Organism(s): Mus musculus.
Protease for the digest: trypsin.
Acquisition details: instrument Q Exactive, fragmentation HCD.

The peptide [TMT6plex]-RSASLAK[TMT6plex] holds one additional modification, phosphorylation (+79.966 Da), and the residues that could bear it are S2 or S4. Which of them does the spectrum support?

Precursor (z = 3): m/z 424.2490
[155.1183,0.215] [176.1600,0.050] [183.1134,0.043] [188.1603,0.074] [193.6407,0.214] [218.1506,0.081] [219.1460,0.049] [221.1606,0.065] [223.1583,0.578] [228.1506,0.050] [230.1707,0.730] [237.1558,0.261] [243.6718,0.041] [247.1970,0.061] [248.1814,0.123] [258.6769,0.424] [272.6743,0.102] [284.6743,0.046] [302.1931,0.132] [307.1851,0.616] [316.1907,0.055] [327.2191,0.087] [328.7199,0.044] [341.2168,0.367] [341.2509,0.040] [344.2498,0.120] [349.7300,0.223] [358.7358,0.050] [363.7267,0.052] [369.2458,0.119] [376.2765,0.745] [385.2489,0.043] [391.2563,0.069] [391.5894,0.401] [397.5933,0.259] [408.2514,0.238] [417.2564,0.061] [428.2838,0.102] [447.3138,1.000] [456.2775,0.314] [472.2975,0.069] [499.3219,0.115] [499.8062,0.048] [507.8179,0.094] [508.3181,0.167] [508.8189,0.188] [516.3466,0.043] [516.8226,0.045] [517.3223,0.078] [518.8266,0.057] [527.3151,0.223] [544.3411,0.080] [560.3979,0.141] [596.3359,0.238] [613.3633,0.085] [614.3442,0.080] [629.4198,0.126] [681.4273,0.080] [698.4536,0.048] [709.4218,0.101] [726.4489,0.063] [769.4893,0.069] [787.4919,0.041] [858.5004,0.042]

Localization to S4 is in line with b2(2+) at 237.1558, b3(2+) at 272.6743 and b3 at 544.3411; localization to S2 is not. The site of modification is S4; the peptide is [TMT6plex]-RSAS[Phospho]LAK[TMT6plex].

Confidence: 99%
Annotated peaks:
ion	m/z
y1	376.2765
y2	447.3138
y3	560.3979
b1(2+)	193.6407
b2(2+)	237.1558
b3	544.3411
b3(2+)	272.6743
y4-98	629.4198
y6-98	787.4919
b2-17	456.2775
b2-18(2+)	228.1506
b3-17	527.3151
b4-98	613.3633
b4-98(2+)	307.1851
b5-98	726.4489
b5-98(2+)	363.7267
a3	516.3466
p-98(3+)	391.5894
whole tag	230.1707